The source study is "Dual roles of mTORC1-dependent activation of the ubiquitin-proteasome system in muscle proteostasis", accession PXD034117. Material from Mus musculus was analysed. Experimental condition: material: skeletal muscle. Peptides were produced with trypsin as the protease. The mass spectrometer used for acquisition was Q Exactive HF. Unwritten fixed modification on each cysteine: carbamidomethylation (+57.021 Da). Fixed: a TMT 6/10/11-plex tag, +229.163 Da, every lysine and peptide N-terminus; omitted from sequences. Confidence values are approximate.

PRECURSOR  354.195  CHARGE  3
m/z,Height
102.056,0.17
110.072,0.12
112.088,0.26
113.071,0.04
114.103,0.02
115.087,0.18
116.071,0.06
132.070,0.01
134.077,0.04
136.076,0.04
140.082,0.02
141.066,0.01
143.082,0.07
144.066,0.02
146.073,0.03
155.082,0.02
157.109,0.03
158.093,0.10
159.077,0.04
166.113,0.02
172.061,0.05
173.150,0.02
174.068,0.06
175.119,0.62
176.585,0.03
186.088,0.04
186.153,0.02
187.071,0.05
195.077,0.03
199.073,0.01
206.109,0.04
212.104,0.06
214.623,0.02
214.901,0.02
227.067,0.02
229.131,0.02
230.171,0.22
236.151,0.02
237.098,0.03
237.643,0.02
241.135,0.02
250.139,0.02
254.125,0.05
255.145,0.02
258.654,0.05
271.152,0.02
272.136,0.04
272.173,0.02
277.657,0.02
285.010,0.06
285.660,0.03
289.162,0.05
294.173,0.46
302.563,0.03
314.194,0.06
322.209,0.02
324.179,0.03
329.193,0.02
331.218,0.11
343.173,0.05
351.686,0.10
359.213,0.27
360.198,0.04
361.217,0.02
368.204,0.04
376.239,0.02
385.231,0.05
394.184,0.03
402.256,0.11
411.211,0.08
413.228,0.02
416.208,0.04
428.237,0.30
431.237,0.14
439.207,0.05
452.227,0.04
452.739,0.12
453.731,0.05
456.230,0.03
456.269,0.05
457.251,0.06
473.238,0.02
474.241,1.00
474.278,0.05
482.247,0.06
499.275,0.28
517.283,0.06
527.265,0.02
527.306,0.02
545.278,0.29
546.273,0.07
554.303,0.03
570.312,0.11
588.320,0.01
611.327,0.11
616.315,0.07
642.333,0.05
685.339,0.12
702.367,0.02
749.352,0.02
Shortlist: {"EDAANRR": "confident"}
Modified residues: only the fixed ones
Chemical formula: C39[13C]4H74N15[15N]O15
Matched intensity: 67%
Backbone bonds with an ion: 6 of 6
Species: Mus musculus
Precursor neutral mass: 1059.563 Da
Assigned peaks: 175.119 y1, 331.218 y2, 166.113 y2^2, 258.654 y4^2, 294.173 y5^2, 702.367 y6, 351.686 y6^2, 359.213 b1, 474.241 b2, 545.278 b3, 616.315 b4, 157.109 y1-H2O, 158.093 y1-NH3, 314.194 y2-NH3, 428.237 y3-NH3, 214.623 y3-NH3^2, 499.275 y4-NH3, 250.139 y4-NH3^2, 570.312 y5-NH3, 285.660 y5-NH3^2, 685.339 y6-NH3, 343.173 y6-NH3^2, 456.230 b2-H2O, 527.265 b3-H2O, 517.283 a3, 588.320 a4, 115.087 internal AA-CO, 143.082 internal AA, 159.077 internal DA-CO, 186.088 internal AN, 187.071 internal DA, 271.152 internal NR, 413.228 internal AANR, 102.056 Imm-E, 112.088 Imm-R-NH3, 230.171 intact tag